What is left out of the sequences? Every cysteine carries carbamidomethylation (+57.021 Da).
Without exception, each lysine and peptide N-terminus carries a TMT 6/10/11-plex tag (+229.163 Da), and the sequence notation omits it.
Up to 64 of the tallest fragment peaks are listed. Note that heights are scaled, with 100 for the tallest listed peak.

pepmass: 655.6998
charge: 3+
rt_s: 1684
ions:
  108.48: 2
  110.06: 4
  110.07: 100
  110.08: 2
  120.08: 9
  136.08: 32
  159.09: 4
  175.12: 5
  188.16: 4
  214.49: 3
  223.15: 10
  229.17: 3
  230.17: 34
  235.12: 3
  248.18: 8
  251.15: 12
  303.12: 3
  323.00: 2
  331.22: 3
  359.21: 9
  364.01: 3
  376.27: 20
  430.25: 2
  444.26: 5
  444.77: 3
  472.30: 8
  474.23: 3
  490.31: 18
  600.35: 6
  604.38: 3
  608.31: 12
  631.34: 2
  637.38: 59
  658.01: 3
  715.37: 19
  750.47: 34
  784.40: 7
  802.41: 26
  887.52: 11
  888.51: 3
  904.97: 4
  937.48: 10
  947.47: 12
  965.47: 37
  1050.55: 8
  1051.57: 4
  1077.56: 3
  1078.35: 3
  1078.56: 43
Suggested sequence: EIQDSYLHLFNK
How sure: very high, 99%
Chemical formula: C85[13C]8H143N19[15N]2O25
Calculated monoisotopic mass: 1964.0773 Da
Precursor mass error: +0.1 ppm
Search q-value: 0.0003
Organism: Gallus gallus
Neutral mass: 1964.078 Da
Ions assigned: 110.07 -> H immonium, 120.08 -> F immonium, 136.08 -> Y immonium, 223.15 -> internal-LH-CO, 230.17 -> cleaved tag, 251.15 -> internal-LH, 331.22 -> a1, 359.21 -> b1, 376.27 -> y1, 444.26 -> y5^2, 472.30 -> b2, 490.31 -> y2, 600.35 -> b3, 608.31 -> b8^2, 637.38 -> y3, 715.37 -> b4, 750.47 -> y4, 784.40 -> b5-H2O, 802.41 -> b5, 887.52 -> y5, 937.48 -> a6, 947.47 -> b6-H2O, 965.47 -> b6, 1078.56 -> b7

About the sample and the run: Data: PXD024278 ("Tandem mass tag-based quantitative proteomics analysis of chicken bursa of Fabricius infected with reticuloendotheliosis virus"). Sampled organism(s): Gallus gallus. Sample conditions: strain: specific-pathogen-free chicken; material: bursa of Fabricius; fraction: 5. Cleaved with trypsin. How were the spectra acquired? On Q Exactive Plus, using HCD.